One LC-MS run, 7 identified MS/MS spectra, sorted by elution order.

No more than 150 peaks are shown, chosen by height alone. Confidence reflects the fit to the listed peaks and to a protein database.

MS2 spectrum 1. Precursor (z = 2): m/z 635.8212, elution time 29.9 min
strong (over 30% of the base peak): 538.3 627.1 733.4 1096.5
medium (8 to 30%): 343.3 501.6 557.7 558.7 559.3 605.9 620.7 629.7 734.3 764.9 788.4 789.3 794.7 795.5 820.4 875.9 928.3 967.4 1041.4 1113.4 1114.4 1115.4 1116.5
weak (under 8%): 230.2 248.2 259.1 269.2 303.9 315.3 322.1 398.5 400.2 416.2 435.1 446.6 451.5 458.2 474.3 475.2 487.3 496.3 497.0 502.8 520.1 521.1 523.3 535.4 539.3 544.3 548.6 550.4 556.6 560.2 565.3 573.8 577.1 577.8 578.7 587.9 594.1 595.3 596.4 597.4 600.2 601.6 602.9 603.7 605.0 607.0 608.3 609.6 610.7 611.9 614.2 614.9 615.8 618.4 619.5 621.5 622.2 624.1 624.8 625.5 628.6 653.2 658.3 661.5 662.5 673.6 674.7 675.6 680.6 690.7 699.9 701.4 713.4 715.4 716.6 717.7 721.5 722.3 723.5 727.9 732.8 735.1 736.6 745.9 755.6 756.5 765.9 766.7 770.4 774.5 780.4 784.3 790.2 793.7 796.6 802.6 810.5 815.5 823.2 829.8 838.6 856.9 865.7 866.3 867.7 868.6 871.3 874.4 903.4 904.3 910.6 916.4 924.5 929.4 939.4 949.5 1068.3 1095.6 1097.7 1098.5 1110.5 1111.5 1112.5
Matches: {"(+229.16)-LGSMDSFER": 0.99}
Mass error: +4.1 ppm; Share of listed intensity explained: 38%; Cleavages seen: 8 of 8; Stretches of unproven order: none
Fragment ions:
b5 733.4
y4 538.3
parent-H2O^2 627.1
b8 1096.5
y8 928.3
b7 967.4
b6 820.4
b1 343.3
b5 13C 734.3
y4 13C 539.3
b4 618.4
b3 487.3
a1 315.3
b2 400.2
b7-H2O 949.5
y8 13C 929.4
y7 871.3
y5 653.2
y6 784.3

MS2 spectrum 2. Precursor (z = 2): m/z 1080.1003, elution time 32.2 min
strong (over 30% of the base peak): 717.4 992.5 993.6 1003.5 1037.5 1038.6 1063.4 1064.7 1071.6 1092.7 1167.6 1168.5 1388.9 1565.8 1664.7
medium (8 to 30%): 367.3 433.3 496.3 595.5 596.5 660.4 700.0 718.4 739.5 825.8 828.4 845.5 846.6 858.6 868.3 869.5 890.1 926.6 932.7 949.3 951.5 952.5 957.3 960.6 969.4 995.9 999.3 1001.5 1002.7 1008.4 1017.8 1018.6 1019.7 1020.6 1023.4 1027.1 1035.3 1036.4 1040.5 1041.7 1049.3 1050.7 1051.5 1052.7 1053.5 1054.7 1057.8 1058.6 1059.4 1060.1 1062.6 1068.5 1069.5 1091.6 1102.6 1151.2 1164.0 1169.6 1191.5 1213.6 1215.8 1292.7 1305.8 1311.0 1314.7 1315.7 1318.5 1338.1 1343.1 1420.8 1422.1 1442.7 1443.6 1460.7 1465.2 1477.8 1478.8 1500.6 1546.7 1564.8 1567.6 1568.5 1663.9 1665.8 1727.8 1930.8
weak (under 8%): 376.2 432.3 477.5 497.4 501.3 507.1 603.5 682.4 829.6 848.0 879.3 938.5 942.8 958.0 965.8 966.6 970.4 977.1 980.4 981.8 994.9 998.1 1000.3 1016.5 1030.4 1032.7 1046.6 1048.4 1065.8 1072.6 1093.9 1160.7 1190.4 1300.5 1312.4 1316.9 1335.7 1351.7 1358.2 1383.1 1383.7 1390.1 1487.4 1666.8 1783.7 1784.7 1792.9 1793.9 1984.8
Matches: {"(+229.16)-HEVSGETVVFQGGGLGK(+229.16)": 0.99}
Mass error: +3.3 ppm; Share of listed intensity explained: 21%; Cleavages seen: 15 of 16; Stretches of unproven order: G14-L15
Fragment ions:
y8 992.5
b9 1167.6
y6 717.4
b6 868.3
y9 1091.6
b6 13C 869.5
b2 496.3
y7 845.5
b11 1442.7
y14 1564.8
y7-NH3 828.4
y15 1663.9
y2 433.3
y13 1477.8
a8 1040.5
y5 660.4
b7-H2O 951.5
y6 13C 718.4
y12 1420.8
b8 1068.5
b10 1314.7
b7 969.4
y13-NH3 1460.7
b5 or y13^2 739.5
y16 1792.9
y7-NH3 13C 829.6
y16 13C 1793.9
y4 603.5
y1 376.2
b2 13C 497.4
b4 682.4
b7 13C 970.4

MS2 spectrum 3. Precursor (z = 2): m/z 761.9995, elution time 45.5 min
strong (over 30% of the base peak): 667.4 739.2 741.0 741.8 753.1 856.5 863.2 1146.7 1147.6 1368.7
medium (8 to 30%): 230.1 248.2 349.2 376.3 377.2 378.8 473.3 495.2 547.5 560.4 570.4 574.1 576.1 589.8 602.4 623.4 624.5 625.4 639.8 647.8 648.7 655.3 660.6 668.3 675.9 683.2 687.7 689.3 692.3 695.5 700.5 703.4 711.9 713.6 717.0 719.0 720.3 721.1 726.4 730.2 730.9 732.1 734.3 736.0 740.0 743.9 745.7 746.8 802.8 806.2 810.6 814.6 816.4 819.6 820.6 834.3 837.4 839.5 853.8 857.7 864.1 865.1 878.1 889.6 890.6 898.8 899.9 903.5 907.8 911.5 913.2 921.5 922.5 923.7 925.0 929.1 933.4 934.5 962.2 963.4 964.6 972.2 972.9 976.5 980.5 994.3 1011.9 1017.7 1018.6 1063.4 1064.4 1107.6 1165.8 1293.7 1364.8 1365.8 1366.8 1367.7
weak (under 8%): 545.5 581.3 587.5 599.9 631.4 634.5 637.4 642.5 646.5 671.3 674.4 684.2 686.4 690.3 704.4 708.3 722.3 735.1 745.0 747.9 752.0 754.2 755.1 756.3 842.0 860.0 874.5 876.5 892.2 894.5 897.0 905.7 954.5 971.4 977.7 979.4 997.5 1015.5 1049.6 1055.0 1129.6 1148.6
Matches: {"(+229.16)-FPLLRPPPK(+229.16)": 0.98}
Mass error: +2.9 ppm; Share of listed intensity explained: 18%; Cleavages seen: 8 of 8; Stretches of unproven order: none
Fragment ions:
y8 1146.7
parent-H2O^2 753.1
b5 856.5
y4 667.4
b1 377.2
y2 473.3
y1 376.3
b5-NH3 839.5
y3 570.4
y4 13C 668.3
b4 700.5
a1 349.2
b3 587.5
y7 1049.6

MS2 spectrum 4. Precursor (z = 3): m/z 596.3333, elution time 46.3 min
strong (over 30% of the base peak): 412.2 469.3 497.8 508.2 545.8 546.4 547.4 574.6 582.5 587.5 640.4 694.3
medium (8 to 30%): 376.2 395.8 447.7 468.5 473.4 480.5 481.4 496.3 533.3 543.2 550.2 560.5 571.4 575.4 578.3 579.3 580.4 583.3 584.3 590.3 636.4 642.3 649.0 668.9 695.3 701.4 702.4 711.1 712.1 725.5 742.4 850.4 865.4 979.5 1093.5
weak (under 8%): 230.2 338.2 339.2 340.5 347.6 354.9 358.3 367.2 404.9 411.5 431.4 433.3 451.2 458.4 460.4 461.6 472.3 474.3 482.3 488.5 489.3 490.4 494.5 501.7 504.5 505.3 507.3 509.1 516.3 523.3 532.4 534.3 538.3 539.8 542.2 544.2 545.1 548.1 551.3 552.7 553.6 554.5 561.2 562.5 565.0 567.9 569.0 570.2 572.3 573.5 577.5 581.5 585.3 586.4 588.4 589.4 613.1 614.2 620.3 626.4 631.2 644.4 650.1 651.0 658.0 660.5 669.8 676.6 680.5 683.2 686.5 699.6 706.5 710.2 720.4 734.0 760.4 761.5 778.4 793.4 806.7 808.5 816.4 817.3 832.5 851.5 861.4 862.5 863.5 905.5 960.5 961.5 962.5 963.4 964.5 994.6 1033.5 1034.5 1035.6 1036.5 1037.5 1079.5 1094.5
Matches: {"(+229.16)-HILSQEGVWGLYR": 0.99}
Mass error: +2.9 ppm; Share of listed intensity explained: 29%; Cleavages seen: 9 of 12; Stretches of unproven order: I2-S4, Y12-R13
Fragment ions:
b8^2 547.4
y5 694.3
b7^2 497.8
b6^2 469.3
y4 508.2
b9^2 640.4
y7 850.4
y12^2 711.1
y8 979.5
y5 13C 695.3
b10^2 668.9
b11^2 725.5
b8 1093.5
parent-H2O^3 590.3
y6 793.4
y2 338.2
b4 680.5
y7 13C 851.5
y3 451.2
b5 808.5
y4 13C 509.1
b8 13C 1094.5
b7 994.6
b1 367.2

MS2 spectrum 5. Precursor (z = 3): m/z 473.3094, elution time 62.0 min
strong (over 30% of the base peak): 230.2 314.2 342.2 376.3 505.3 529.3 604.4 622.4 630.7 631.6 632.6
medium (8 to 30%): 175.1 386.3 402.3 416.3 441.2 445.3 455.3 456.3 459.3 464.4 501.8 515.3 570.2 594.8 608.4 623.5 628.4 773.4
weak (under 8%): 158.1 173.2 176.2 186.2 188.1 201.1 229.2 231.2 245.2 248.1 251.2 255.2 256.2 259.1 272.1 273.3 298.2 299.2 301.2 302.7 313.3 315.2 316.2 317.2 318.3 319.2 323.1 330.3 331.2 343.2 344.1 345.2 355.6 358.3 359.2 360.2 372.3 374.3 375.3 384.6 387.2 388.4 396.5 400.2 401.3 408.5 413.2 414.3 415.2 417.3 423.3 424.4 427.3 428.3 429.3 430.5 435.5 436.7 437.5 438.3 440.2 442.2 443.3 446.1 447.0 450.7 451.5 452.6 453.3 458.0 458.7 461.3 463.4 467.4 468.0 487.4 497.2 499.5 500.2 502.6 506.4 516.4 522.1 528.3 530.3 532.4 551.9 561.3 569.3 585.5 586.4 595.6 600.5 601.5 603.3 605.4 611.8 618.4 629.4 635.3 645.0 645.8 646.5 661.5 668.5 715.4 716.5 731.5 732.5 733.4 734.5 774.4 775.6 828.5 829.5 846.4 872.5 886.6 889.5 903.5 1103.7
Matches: {"(+229.16)-WIPFLK(+229.16)R": 0.99}
Mass error: +3.7 ppm; Share of listed intensity explained: 19%; Cleavages seen: 5 of 6; Stretches of unproven order: P3-F4
Fragment ions:
b6^2 622.4
b2 529.3
y5^2 445.3
y6^2 501.8
b1 416.3
y1 175.1
b4 773.4
y2-NH3 515.3
y3-NH3 628.4
b3-H2O 608.4
y5 889.5
b2 13C 530.3
b1 13C 417.3
y2 532.4
y3-NH3 13C 629.4
b4 13C 774.4
y2-NH3 13C 516.4

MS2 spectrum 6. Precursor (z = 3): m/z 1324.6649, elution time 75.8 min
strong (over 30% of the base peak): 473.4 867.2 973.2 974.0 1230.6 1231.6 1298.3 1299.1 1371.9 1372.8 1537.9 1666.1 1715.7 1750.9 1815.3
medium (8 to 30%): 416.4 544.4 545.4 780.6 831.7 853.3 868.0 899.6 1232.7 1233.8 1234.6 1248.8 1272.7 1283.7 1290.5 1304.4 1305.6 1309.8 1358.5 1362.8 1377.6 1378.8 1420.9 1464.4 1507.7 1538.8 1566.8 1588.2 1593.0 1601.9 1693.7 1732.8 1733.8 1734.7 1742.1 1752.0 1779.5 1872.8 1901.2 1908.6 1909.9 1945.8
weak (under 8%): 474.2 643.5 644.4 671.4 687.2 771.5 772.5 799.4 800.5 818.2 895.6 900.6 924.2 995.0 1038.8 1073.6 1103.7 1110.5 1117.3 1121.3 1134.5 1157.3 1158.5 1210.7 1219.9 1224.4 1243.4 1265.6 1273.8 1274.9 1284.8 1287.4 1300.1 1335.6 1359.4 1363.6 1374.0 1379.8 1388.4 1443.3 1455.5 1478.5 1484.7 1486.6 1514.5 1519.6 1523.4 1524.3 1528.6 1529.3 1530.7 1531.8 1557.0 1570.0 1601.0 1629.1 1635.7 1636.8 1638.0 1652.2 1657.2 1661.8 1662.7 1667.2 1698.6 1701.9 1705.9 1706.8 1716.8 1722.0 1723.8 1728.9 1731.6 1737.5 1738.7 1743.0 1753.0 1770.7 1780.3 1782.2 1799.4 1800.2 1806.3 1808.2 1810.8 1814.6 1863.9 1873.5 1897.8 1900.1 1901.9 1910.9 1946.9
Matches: {"(+229.16)-DAPWTSNSSEK(+229.16)APDMSSSEEFPSFGAQVAPK(+229.16)": 0.90}
Mass error: +5.7 ppm; Share of listed intensity explained: 29%; Cleavages seen: 14 of 30; Stretches of unproven order: D1-A2, P3-E10, P13-D14, M15-S18, P22-F24, G25-A26, P30-K31
Fragment ions:
b21^2 1371.9
b14^2 973.2
y10 1230.6
b20^2 1298.3
y2 473.4
b12^2 867.2
b11^2 831.7
y11 1377.6
b19^2 1233.8
y11 13C 1378.8
b10 1304.4
b12 1732.8
y3 544.4
b12 13C 1733.8
b10 13C 1305.6
b21-H2O^2 1362.8
b2 416.4
y7 899.6
y2 13C 474.2
y13 13C 1636.8
y5 771.5
y4 643.5
y13 1635.7
b11 13C 1662.7
b11 1661.8
b9-NH3 1158.5

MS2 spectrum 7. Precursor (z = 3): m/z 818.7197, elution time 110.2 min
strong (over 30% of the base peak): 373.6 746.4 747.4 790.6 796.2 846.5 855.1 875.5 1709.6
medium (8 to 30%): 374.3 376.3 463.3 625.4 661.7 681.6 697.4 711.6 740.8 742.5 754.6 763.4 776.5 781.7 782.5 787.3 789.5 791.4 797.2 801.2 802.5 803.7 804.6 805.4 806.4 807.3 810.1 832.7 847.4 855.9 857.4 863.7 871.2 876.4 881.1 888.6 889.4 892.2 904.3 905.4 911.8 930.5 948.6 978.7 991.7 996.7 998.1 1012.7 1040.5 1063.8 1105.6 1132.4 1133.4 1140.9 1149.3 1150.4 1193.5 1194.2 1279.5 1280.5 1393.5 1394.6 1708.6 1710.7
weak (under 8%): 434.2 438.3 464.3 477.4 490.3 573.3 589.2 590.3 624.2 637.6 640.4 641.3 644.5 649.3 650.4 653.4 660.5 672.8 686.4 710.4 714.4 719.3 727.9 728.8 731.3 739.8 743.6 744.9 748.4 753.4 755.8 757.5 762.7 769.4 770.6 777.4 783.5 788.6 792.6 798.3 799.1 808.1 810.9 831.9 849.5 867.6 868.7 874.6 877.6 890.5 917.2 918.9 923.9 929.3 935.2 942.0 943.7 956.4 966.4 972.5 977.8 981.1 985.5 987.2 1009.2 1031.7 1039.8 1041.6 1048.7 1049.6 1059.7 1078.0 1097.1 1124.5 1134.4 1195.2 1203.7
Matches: {"(+229.16)-EDDSDLC(+125.05)FNWEPWSK(+229.16)": 0.99}
Mass error: +4.9 ppm; Share of listed intensity explained: 31%; Cleavages seen: 11 of 14; Stretches of unproven order: E1-D3, S4-D5
Fragment ions:
y4 746.4
b10^2 790.6
b11^2 855.1
y5 875.5
y4^2 373.6
b11 1708.6
y2 463.3
b6 904.3
b7 1132.4
y5 13C 876.4
b9 1393.5
y1 376.3
b6 13C 905.4
b7 13C 1133.4
y5-H2O 857.4
b8 1279.5
b13^2 996.7
y11-H2O^2 881.1
y8^2 661.7
b9^2 697.4
y10^2 832.7
y3 649.3
b3 589.2
y2 13C 464.3

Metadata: The sample material stems from Mus musculus. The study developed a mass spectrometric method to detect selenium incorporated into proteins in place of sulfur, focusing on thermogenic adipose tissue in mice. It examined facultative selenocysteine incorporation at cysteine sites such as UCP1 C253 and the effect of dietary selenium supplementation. The digest was prepared with trypsin. Fragmentation was carried out by CID, with LTQ Orbitrap Velos as the instrument. Fragment masses are of low resolution, good to about 0.5 m/z.